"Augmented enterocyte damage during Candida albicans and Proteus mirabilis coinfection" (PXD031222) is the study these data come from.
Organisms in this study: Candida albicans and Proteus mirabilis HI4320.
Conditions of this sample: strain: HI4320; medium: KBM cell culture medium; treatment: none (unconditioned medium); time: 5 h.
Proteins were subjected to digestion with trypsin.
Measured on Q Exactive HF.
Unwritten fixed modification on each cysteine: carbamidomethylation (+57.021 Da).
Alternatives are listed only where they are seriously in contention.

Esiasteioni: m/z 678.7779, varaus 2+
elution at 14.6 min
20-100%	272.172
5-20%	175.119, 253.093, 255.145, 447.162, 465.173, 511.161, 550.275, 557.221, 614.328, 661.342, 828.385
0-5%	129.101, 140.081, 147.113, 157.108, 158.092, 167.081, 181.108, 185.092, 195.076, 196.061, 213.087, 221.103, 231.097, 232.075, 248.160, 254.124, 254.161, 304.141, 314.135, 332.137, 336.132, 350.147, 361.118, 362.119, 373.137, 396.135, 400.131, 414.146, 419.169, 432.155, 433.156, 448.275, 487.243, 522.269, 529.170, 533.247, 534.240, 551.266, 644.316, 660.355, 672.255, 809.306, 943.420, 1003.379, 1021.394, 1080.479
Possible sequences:
1. EM(+15.99)HDPSQEDPR | firm, 99%
Modified residues: oxidation on M2 | Elemental formula: C53H81N17O23S | Theoretical neutral mass: 1355.5412 Da | Error: +0.0 ppm | Bond coverage: 5 of 10 | From protein: Succinate--CoA ligase [ADP-forming] subunit beta (sucC, B4ESR1) | Measured neutral mass: 1355.541 Da | Stretches of unproven order: E1-M2, P5-D9
Peak annotations: 272.172 -> y2+; 175.119 -> y1+; 828.385 -> y7+; 253.093 -> HD internal; 557.221 -> PSQED internal; 511.161 -> b4-H2O+; 255.145 -> y2-NH3+; 465.173 -> b4-CH4SO+; 529.170 -> b4+; 350.147 -> b3-CH4SO+; 254.161 -> y2-H2O+; 1021.394 -> b9-CH4SO+; 157.108 -> y1-H2O+; 213.087 -> b2-CH4SO+; 943.420 -> y8+; 314.135 -> y5-NH3++; 396.135 -> b3-H2O+; 158.092 -> y1-NH3+; 167.081 -> PS-H2O internal; 414.146 -> b3+; 185.092 -> PS internal; 373.137 -> QED internal; 400.131 -> M(+15.99)HD internal; 1080.479 -> y9+